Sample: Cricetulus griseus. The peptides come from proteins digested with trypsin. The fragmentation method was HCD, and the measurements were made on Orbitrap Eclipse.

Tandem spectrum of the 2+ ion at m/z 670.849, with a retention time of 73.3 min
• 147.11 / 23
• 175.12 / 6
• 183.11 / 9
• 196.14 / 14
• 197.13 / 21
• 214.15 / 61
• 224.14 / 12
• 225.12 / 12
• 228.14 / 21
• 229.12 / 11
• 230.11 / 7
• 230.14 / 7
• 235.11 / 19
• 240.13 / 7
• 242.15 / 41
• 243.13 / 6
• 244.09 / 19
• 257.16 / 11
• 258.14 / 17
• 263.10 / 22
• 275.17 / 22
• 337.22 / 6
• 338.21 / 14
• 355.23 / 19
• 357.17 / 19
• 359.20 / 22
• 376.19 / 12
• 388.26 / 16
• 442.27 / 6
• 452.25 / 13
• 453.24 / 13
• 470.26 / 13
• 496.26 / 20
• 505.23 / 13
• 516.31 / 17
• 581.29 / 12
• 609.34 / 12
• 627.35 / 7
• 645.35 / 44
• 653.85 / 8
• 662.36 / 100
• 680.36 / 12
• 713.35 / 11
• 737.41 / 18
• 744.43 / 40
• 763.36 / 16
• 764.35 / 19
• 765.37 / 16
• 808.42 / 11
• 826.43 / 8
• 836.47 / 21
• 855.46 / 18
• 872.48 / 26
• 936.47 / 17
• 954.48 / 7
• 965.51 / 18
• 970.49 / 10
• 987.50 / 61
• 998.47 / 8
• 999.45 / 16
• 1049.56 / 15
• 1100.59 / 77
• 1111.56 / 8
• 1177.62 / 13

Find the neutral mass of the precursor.
It comes to 1339.683 Da, via (m/z − 1.00728) × 2.

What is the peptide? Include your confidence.
1. DFLEVQIHPSR (0.99)

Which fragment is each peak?
175.12 → y1
235.11 → a2
263.10 → b2
359.20 → y3
376.19 → b3
496.26 → y4
505.23 → b4
609.34 → y5
737.41 → y6
836.47 → y7
965.51 → y8

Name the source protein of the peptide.
Basement membrane-specific heparan sulfate proteoglycan core protein (Hspg2, A0A8C2N3A8), residues 1674 to 1684; the same sequence is also encoded elsewhere (other genes: 1).

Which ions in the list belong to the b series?
b2, b3 and b4.

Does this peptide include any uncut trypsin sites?
Missed sites: 0.

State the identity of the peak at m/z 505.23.
m/z 505.23 is b4: the first 4 residues (DFLE), charge 1+.